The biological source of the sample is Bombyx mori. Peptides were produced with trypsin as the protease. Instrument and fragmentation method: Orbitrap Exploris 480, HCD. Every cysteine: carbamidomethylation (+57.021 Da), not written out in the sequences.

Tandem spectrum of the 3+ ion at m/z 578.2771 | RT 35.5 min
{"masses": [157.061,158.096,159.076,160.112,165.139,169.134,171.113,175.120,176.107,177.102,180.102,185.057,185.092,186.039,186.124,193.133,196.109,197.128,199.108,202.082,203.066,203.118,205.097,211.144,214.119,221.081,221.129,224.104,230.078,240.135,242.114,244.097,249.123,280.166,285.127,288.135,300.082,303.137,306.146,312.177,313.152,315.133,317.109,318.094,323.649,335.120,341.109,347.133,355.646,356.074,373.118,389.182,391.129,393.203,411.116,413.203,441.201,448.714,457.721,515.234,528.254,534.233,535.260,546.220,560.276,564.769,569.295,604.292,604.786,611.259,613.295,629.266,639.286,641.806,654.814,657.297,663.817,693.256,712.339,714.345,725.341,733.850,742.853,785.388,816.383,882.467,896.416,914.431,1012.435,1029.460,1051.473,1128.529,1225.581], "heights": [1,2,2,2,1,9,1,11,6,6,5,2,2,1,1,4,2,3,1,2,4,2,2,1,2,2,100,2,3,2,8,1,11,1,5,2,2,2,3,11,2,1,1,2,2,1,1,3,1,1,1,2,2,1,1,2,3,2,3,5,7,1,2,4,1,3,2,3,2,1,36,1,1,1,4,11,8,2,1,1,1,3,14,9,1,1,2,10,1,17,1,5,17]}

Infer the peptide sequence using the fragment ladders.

Neutral mass 1731.809 Da (precursor m/z 578.2771, 3+).

y series, read from the C-terminus, starting from water plus a proton (19.018):
y1 175.120: +156.102 = R
y2 312.177: +137.057 = H
y4 528.254: +216.077 = perhaps D + T, or E + S (order unknown)
y5 657.297: +129.043 = E
y6 785.388: +128.091 = K
y7 914.431: +129.043 = E
y8 1029.460: +115.029 = D
y9 1128.529: +99.069 = V
y10 1225.581: +97.052 = P
The last y ion falls 507.24 short of MH+, which corresponds to a gap, left open

From the N-terminus, the b series, with one proton (1.007) as its origin:
b2 249.123: +248.116 = perhaps F + T (order unknown)
b3 306.146: +57.023 = G

Between the cleavages of b 306.146 and y 1225.581, by the precursor mass: 202.10 = perhaps A + M, or T + T (order unknown)

Reading, N- to C-terminus: [248.116]G[202.10]PVDEKE[216.077]HR (unresolved stretches are given as masses).

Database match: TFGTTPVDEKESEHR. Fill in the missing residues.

TF accounts for the 248.116 gap (calc. 248.116).
TT accounts for the 202.10 gap (calc. 202.095).
SE accounts for the 216.077 gap (calc. 216.075).
The whole peptide comes to 1731.806 Da, against 1731.809 measured.

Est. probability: 99%
Assigned peaks:
175.12 → y1
312.18 → y2
528.25 → y4
657.30 → y5
785.39 → y6
393.20 → y6^2
914.43 → y7
457.72 → y7^2
1029.46 → y8
515.23 → y8^2
1128.53 → y9
564.77 → y9^2
1225.58 → y10
613.30 → y10^2
663.82 → y11^2
714.35 → y12^2
742.85 → y13^2
816.38 → y14^2
249.12 → b2
306.15 → b3
639.29 → y5-H2O
896.42 → y7-H2O
448.71 → y7-H2O^2
1012.44 → y8-NH3
604.29 → y10-H2O^2
604.79 → y10-NH3^2
654.81 → y11-H2O^2
733.85 → y13-H2O^2
288.14 → b3-H2O
389.18 → b4-H2O
221.13 → a2
159.08 → int(GT)
169.13 → int(PV-CO)
171.11 → int(TP-CO)
177.10 → int(FG-CO)
197.13 → int(PV)
199.11 → int(TP)
205.10 → int(FG)
413.20 → int(TPVD)
441.20 → int(PVDE)
569.30 → int(PVDEK)